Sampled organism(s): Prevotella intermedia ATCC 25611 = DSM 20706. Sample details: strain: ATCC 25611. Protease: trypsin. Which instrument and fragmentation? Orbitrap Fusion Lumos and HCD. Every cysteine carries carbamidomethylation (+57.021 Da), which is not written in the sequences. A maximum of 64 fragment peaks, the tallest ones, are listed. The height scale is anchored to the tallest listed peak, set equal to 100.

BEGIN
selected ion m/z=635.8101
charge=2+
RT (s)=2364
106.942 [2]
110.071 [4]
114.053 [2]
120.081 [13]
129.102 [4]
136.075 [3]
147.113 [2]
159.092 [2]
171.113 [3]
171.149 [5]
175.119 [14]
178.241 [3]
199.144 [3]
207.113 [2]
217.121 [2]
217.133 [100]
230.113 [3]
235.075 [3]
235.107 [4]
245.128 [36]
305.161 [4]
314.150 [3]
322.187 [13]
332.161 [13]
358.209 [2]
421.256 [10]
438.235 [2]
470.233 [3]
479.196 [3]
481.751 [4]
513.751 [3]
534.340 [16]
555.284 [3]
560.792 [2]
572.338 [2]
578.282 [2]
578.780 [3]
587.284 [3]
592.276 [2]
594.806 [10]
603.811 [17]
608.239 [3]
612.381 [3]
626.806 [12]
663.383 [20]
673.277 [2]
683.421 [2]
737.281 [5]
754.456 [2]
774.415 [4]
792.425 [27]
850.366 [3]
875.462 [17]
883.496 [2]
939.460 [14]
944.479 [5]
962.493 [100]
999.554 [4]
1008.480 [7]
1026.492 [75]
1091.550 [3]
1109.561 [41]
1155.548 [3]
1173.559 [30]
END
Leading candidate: PFSM[Oxidation]EELVFR 0.99
PTMs: oxidation on M4; Calculated monoisotopic mass: 1269.6064 Da; Error: -0.6 ppm; Order taken from the database: none
Peak assignments: 217.13 = a_2 | 962.49 = y_8-CH4SO | 1026.49 = y_8 | 1109.56 = y_9-CH4SO | 245.13 = b_2 | 1173.56 = y_9 | 792.43 = y_6 | 663.38 = y_5 | 603.81 = parent-CH4SO^2 | 875.46 = y_7-CH4SO | 534.34 = y_4 | 175.12 = y_1 | 939.46 = y_7 | 322.19 = y_2 | 120.08 = imm. F | 332.16 = b_3 | 626.81 = parent-H2O^2 | 421.26 = y_3 | 1008.48 = y_8-H2O | 737.28 = b_6 | 235.11 = int(FS) | 774.42 = y_6-H2O | 481.75 = y_8-CH4SO^2 | 305.16 = y_2-NH3 | 850.37 = b_7 | 470.23 = y_7^2 | 608.24 = b_5 | 1155.55 = y_9-H2O | 314.15 = b_3-H2O | 479.20 = b_4 | 587.28 = y_9^2 | 555.28 = y_9-CH4SO^2 | 235.08 = int(SM[Oxidation]) | 578.78 = y_9-H2O^2 13C | 513.75 = y_8^2 | 578.28 = y_9-H2O^2 | 207.11 = int(FS-CO) | 438.24 = y_7-CH4SO^2